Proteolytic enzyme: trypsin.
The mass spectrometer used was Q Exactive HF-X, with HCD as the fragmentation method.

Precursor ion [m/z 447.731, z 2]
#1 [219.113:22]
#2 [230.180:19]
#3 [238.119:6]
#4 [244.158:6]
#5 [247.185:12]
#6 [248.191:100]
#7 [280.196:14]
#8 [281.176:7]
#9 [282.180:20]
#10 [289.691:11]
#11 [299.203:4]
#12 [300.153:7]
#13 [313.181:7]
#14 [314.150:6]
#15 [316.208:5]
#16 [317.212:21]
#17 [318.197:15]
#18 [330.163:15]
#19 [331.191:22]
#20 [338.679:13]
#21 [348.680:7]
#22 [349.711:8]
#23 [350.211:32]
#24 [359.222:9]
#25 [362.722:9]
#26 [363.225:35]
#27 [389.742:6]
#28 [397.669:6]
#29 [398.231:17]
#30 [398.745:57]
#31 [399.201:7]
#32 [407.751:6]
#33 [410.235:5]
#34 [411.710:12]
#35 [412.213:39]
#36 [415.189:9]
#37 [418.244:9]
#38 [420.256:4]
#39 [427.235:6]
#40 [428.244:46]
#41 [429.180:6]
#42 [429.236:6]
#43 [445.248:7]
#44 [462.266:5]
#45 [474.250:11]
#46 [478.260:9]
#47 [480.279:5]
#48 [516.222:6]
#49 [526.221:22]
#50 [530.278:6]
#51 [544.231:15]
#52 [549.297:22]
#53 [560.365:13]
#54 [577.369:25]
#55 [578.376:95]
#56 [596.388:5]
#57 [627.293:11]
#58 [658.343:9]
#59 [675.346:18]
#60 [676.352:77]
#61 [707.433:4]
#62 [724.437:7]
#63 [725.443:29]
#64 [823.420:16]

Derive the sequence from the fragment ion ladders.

Since the precursor at m/z 447.731 has charge 2+, its neutral mass is 893.447 Da.

We read the y series from the C-terminus, starting from water plus a proton (19.018):
y? 248.191: +229.173 = a stretch of undetermined residues
y? 415.189: +166.998 = S(+79.97)
y? 544.231: +129.042 = E
y? 676.352: +132.121 = K(+4.03)
y? 823.420: +147.068 = F
Interval from the last y ion to the full peptide (MH+): 71.03 = A

Beginning at a proton (1.007), read the b ions from the N-terminus:
b2 219.113: +218.106 = a gap that fits A + F (order open)
b? 480.279: +261.166 = a stretch of undetermined residues
From the last b ion to the whole peptide (MH+, less water): 396.17 = a stretch of undetermined residues

Reading, N- to C-terminus: AFK(+4)ES(ph)[gap 229.173] (unresolved stretches are given as masses).

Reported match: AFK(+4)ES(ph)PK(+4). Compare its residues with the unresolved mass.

229.173: PK(+4), 229.173 by calculation
Peptide mass: 893.450 Da (calculated).

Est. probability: 99%
Annotated peaks:
m/z 219.113: b2+
m/z 230.180: y2-H2O+
m/z 248.191: y2+
m/z 280.196: internal FK(+4)
m/z 289.691: y5-H3PO4++
m/z 317.212: y3-H3PO4+
m/z 330.163: y5-NH3++
m/z 338.679: y5++
m/z 363.225: y6-H3PO4++
m/z 398.745: parent-H3PO4++
m/z 412.213: y6++
m/z 415.189: y3+
m/z 462.266: b4-H2O+
m/z 480.279: b4+
m/z 526.221: y4-H2O+
m/z 544.231: y4+
m/z 549.297: b5-H3PO4+
m/z 578.376: y5-H3PO4+
m/z 658.343: y5-H2O+
m/z 676.352: y5+
m/z 725.443: y6-H3PO4+
m/z 823.420: y6+